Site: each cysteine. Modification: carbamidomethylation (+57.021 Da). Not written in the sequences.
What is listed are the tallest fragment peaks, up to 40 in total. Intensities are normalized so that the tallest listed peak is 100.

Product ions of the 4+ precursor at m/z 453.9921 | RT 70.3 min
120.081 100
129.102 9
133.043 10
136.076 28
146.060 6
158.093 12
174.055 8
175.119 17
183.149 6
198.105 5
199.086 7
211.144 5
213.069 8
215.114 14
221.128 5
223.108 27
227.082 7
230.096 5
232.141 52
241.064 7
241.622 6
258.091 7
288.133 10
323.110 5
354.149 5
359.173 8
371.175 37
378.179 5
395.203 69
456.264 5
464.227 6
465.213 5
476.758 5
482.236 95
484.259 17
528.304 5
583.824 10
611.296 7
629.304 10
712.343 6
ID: CPLLKPW[Trp->Kynurenin]ALTFSYGR
Probability: 0.75
Next best: -
Observed mass: 1811.939 Da
Peak labels: 175.119: y1 | 232.141: y2 | 395.203: y3 | 198.105: y3 2+ | 482.236: y4 | 241.622: y4 2+ | 629.304: y5 | 258.091: b2 | 371.175: b3 | 484.259: b4 | 158.093: y1-NH3 | 215.114: y2-NH3 | 378.179: y3-NH3 | 464.227: y4-H2O | 465.213: y4-NH3 | 611.296: y5-H2O | 712.343: y6-H2O | 476.758: b8-H2O 2+ | 583.824: b10-H2O 2+ | 133.043: a1 | 230.096: a2 | 456.264: a4 | 183.149: int(PL-CO) | 211.144: int(PL) | 288.133: int(PW[Trp->Kynurenin]) | 359.173: int(PW[Trp->Kynurenin]A) | 120.081: immonium F | 136.076: immonium Y

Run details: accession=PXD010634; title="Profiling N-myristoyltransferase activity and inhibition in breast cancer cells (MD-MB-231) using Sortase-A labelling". Origin (species): Homo sapiens. Protease used: trypsin. How were the spectra acquired? On Q Exactive, using HCD.